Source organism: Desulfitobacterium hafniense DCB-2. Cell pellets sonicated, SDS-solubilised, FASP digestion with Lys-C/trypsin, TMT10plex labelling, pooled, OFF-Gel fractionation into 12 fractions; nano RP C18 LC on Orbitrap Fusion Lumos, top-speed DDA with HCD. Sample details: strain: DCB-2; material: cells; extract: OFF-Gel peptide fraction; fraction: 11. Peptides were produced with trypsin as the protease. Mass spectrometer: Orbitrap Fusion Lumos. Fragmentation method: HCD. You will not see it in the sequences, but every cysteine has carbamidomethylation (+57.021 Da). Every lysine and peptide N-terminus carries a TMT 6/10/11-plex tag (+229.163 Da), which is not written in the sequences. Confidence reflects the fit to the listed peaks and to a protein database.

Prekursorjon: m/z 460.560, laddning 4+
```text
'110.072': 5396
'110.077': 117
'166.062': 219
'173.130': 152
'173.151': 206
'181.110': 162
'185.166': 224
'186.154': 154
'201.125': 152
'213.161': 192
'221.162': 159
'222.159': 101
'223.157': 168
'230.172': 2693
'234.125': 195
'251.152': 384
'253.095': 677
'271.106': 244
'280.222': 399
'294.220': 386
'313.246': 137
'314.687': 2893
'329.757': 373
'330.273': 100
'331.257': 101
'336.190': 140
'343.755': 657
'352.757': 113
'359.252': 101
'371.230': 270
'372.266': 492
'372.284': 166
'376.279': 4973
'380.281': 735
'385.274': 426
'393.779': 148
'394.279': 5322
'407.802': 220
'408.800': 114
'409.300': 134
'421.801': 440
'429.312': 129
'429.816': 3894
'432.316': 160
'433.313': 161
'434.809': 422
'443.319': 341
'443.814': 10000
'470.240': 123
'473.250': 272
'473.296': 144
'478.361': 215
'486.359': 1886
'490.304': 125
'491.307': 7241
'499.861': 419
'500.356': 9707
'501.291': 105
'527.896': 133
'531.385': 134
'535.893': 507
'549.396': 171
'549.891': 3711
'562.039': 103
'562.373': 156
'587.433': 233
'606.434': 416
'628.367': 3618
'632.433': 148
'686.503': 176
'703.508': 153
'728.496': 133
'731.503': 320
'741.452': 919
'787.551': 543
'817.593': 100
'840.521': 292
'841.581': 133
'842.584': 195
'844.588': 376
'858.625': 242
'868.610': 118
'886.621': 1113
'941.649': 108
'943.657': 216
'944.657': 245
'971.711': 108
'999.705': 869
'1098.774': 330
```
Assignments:
| m/z | ion |
|---|---|
| 376.279 | y1 |
| 491.307 | y2 |
| 628.367 | y3 |
| 314.687 | y3^2 |
| 741.452 | y4 |
| 371.230 | y4^2 |
| 840.521 | y5 |
| 587.433 | b1 |
| 294.220 | b1^2 |
| 686.503 | b2 |
| 343.755 | b2^2 |
| 787.551 | b3 |
| 394.279 | b3^2 |
| 886.621 | b4 |
| 443.814 | b4^2 |
| 999.705 | b5 |
| 500.356 | b5^2 |
| 1098.774 | b6 |
| 549.891 | b6^2 |
| 606.434 | b7^2 |
| 359.252 | y1-NH3 |
| 473.296 | y2-H2O |
| 385.274 | b3-H2O^2 |
| 868.610 | b4-H2O |
| 434.809 | b4-H2O^2 |
| 858.625 | a4 |
| 971.711 | a5 |
| 173.130 | int VT-CO |
| 185.166 | int VI-CO |
| 201.125 | int VT |
| 213.161 | int VI |
| 223.157 | int LH-CO |
| 251.152 | int LH |
| 253.095 | int HD |
| 110.072 | Imm-H |
| 230.172 | whole tag |
Interpretation: KVTVIVLHDK - near certain, 99%
Modifications: only the fixed ones; Molecular formula: C77[13C]12H154N17[15N]3O20; Backbone bonds with an ion: 9 of 9; Source protein: FAD-dependent pyridine nucleotide-disulphide oxidoreductase (Dhaf_0860, B8FX37); Position in protein: 169-178; Neutral mass: 1838.211 Da; Residues the ladder does not order: none